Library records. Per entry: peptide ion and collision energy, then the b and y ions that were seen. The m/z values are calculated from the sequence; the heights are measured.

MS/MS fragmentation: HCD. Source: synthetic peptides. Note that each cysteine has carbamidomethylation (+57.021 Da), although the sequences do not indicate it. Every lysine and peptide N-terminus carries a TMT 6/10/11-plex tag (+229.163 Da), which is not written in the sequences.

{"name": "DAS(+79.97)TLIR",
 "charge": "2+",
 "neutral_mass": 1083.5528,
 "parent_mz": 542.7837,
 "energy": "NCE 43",
 "msms": [[175.119, 100, "y1"], [288.203, 7, "y2"], [345.197, 18, "b1"], [401.287, 4, "y3"], [416.234, 8, "b2"], [502.335, 3, "y4"]]}

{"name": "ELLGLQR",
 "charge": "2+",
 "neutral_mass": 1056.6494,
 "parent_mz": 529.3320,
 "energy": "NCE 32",
 "msms": [[175.119, 100, "y1"], [303.178, 6, "y2"], [359.213, 43, "b1"], [416.262, 5, "y3"], [472.297, 29, "b2"], [473.283, 31, "y4"], [585.381, 19, "b3"], [642.402, 49, "b4"], [699.451, 20, "y6"], [755.486, 37, "b5"], [883.545, 14, "b6"]]}

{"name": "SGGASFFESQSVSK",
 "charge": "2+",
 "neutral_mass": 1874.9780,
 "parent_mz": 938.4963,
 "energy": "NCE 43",
 "msms": [[317.202, 45, "b1"], [374.224, 30, "b2"], [376.276, 80, "y1"], [431.245, 76, "b3"], [463.308, 100, "y2"], [502.282, 73, "b4"], [562.376, 22, "y3"], [589.314, 86, "b5"], [649.408, 35, "y4"], [736.383, 73, "b6"], [777.467, 18, "y5"], [864.499, 33, "y6"], [883.451, 33, "b7"], [1012.494, 38, "b8"]]}

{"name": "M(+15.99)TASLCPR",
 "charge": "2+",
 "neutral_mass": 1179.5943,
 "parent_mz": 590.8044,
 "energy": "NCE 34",
 "msms": [[175.119, 40, "y1"], [272.172, 40, "y2"], [377.206, 27, "b1"], [478.253, 7, "b2"], [545.286, 73, "y4"], [549.290, 13, "b3"], [632.318, 13, "y5"], [636.322, 13, "b4"], [703.356, 100, "y6"], [749.406, 27, "b5"], [804.403, 53, "y7"], [909.437, 33, "b6"]]}

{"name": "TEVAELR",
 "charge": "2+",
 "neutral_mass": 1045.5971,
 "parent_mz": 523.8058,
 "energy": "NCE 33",
 "msms": [[175.119, 34, "y1"], [288.203, 100, "y2"], [331.218, 5, "b1"], [460.260, 12, "b2"], [488.283, 2, "y4"], [559.329, 10, "b3"], [587.351, 4, "y5"], [630.366, 12, "b4"], [716.394, 2, "y6"], [759.409, 31, "b5"], [872.493, 4, "b6"]]}

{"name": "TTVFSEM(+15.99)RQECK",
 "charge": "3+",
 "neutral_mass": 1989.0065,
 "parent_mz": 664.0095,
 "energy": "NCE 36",
 "msms": [[268.657, 6, "y2²⁺"], [331.218, 36, "b1"], [376.276, 45, "y1"], [432.266, 32, "b2"], [475.258, 28, "y5²⁺"], [531.334, 62, "b3"], [536.306, 77, "y2"], [548.776, 28, "y6²⁺"], [663.340, 60, "b9²⁺"], [665.349, 47, "y3"], [678.402, 53, "b4"], [727.861, 6, "b10²⁺"], [730.347, 8, "y9²⁺"], [765.434, 43, "b5"], [779.881, 4, "y10²⁺"], [793.408, 53, "y4"], [830.405, 8, "y11²⁺"], [894.477, 100, "b6"], [1041.512, 4, "b7"]]}

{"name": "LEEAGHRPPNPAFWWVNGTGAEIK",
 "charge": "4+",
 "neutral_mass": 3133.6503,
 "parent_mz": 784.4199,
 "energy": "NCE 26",
 "msms": [[343.254, 2, "b1"], [376.276, 69, "y1"], [424.258, 7, "y6²⁺"], [433.732, 3, "b6²⁺"], [452.769, 3, "y7²⁺"], [489.360, 65, "y2"], [500.270, 6, "b12³⁺"], [509.790, 6, "y8²⁺"], [511.783, 8, "b7²⁺"], [549.293, 13, "b13³⁺"], [559.324, 3, "y9²⁺"], [601.339, 2, "b3"], [611.320, 29, "b14³⁺"], [618.402, 54, "y3"], [665.857, 14, "b10²⁺"], [673.346, 35, "b15³⁺"], [689.440, 27, "y4"], [706.369, 19, "b16³⁺"], [744.383, 19, "b17³⁺"], [745.404, 5, "y11²⁺"], [746.461, 64, "y5"], [749.902, 25, "b12²⁺"], [763.390, 31, "b18³⁺"], [797.073, 11, "b19³⁺"], [816.080, 17, "b20³⁺"], [823.436, 72, "b13²⁺"], [839.759, 16, "b21³⁺"], [847.509, 12, "y6"], [882.773, 24, "b22³⁺"], [902.983, 3, "y14²⁺"], [904.530, 20, "y7"], [916.476, 100, "b14²⁺"], [920.468, 5, "b23³⁺"], [1009.515, 60, "b15²⁺"], [1018.573, 36, "y8"], [1059.050, 55, "b16²⁺"], [1116.071, 21, "b17²⁺"], [1144.582, 8, "b18²⁺"], [1195.106, 4, "b19²⁺"], [1223.616, 3, "b20²⁺"], [1323.656, 4, "b22²⁺"]]}

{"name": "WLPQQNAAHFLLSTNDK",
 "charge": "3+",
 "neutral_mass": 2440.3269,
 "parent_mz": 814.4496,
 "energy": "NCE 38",
 "msms": [[376.276, 76, "y1"], [416.250, 43, "b1"], [491.303, 12, "y2"], [529.334, 100, "b2"], [605.346, 18, "y3"], [626.386, 2, "b3"], [638.343, 46, "b9²⁺"], [652.364, 5, "y9²⁺"], [706.393, 24, "y4"], [711.878, 20, "b10²⁺"], [754.445, 28, "b4"], [768.420, 11, "b11²⁺"], [793.425, 60, "y5"], [824.962, 2, "b12²⁺"], [882.503, 11, "b5"], [906.509, 38, "y6"], [957.008, 4, "y15²⁺"], [996.546, 11, "b6"], [1019.593, 30, "y7"], [1067.583, 22, "b7"], [1138.621, 46, "b8"], [1166.662, 20, "y8"], [1275.680, 1, "b9"], [1303.721, 5, "y9"], [1374.758, 2, "y10"]]}